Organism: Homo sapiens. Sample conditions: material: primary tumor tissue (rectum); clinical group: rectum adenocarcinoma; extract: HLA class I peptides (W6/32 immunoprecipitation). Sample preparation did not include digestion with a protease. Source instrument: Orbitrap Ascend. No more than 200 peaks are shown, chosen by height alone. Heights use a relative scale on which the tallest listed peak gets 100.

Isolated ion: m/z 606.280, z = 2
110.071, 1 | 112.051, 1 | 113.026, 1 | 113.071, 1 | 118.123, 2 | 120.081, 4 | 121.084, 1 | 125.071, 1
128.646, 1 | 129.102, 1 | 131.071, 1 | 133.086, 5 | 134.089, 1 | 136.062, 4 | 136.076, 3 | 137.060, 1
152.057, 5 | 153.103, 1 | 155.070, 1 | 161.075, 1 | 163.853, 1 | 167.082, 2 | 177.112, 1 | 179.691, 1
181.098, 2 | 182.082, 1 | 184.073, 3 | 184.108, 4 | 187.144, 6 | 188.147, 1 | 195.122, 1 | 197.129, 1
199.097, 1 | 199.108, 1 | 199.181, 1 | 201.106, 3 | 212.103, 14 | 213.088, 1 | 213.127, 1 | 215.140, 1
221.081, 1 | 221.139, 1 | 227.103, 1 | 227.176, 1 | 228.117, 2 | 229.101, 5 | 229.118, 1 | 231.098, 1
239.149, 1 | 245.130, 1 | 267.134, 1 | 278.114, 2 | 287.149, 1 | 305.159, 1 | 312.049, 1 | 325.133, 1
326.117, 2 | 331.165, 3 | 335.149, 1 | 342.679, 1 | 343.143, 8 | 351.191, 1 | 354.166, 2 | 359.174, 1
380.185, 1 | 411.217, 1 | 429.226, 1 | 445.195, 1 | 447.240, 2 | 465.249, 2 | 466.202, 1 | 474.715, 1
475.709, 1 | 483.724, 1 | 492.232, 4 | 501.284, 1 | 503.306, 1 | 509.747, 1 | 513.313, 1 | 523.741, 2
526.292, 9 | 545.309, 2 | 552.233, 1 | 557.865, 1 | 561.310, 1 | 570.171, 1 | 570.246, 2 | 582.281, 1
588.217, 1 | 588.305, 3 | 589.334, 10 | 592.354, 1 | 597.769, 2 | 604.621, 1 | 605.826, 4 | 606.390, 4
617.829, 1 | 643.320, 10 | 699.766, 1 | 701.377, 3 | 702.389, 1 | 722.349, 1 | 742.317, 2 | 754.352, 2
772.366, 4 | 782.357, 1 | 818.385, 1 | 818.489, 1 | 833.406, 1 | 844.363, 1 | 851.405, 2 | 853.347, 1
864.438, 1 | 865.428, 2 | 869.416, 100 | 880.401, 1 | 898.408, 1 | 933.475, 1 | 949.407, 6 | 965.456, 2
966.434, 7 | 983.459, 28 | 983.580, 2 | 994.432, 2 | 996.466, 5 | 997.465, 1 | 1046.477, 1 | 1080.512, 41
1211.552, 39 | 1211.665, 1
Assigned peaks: y2 at 267.134, y5 at 643.320, y6 at 772.366, y7 at 869.416, y8 at 983.459, y8(2+) at 492.232, y9 at 1080.512, b2 at 229.101, b3 at 343.143, b7 at 782.357, b9 at 1046.477, b9(2+) at 523.741, y6-18 at 754.352, y7-18 at 851.405, y8-18 at 965.456, y8-17 at 966.434, y8-17(2+) at 483.724, b3-18 at 325.133, b3-17 at 326.117, a2 at 201.106, precursor-17(2+) at 597.769, precursor at 1211.552, internal PN-28 at 184.108, internal PE-28 at 199.108, internal PN at 212.103, internal PE at 227.103, imm(F) at 120.081, imm(Y) at 136.076, imm(F) iso1 at 121.084
Matches:
1) MPNPEGRYTF (almost certain, 99%)
Modifications: none | Chemical formula: C54H78N14O16S | Calculated monoisotopic mass: 1210.5441 Da | Taxon: Homo sapiens | Order not fixed by the main ion series: G6-R7